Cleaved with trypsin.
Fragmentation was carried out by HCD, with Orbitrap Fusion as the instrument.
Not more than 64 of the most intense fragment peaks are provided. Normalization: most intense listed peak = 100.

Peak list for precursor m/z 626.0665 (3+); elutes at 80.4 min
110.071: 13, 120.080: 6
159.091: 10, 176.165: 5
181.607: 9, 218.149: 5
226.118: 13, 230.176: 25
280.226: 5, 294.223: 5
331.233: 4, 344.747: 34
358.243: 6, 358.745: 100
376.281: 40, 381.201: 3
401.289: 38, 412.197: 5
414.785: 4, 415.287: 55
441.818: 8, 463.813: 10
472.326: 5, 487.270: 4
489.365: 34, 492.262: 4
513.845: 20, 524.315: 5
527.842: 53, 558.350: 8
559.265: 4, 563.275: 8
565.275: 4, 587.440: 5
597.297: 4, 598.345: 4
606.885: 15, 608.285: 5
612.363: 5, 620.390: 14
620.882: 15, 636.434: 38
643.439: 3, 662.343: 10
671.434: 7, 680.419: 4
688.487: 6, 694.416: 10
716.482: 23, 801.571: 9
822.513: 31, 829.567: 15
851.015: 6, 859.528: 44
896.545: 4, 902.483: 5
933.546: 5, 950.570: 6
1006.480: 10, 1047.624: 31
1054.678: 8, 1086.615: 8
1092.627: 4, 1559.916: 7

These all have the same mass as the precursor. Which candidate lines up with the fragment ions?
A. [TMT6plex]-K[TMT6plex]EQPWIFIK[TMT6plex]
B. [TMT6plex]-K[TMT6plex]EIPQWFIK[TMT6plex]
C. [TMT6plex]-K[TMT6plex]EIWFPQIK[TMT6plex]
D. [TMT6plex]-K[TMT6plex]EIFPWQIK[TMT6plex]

B fits best. The matched b and y ions number 8 for A, 17 for B, 10 for C and 10 for D.

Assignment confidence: 99%
Peak identities: 376.28: y1, 489.37: y2, 636.43: y3, 822.51: y4, 950.57: y5, 1047.62: y6, 524.32: y6²⁺, 587.44: b1, 294.22: b1²⁺, 716.48: b2, 358.75: b2²⁺, 829.57: b3, 415.29: b3²⁺, 463.81: b4²⁺, 1054.68: b5, 527.84: b5²⁺, 620.88: b6²⁺, 694.42: b7²⁺, 933.55: y5-NH3, 612.36: b6-NH3²⁺, 688.49: a2, 801.57: a3, 620.39: parent-NH3³⁺, 120.08: Imm-F, 159.09: Imm-W